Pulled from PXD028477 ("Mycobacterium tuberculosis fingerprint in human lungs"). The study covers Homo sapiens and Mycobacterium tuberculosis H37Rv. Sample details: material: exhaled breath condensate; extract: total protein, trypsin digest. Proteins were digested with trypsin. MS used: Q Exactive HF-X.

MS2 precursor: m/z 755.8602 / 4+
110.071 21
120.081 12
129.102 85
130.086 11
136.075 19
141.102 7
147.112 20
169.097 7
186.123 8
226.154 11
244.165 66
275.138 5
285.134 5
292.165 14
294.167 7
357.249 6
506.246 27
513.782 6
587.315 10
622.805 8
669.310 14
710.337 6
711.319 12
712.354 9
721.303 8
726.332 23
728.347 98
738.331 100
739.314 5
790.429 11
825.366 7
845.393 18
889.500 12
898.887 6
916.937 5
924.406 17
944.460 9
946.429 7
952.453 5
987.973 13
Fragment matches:
m/z 147.112: y1
m/z 790.429: y7
m/z 889.500: y8
m/z 513.782: y9^2
m/z 587.315: y10^2
m/z 946.429: y16^2
m/z 845.393: b6
m/z 944.460: b7
m/z 622.805: b9^2
m/z 924.406: b14^2
m/z 711.319: b16^3
m/z 825.366: b19^3
m/z 129.102: y1-H2O
m/z 130.086: y1-NH3
m/z 110.071: immonium H
m/z 120.081: immonium F
Best hit: WERPFEVK[Carbamidomethyl]DTEEEDFHVDQVTTVK (40%) / something unlisted (60%)
Observed mass: 3019.412 Da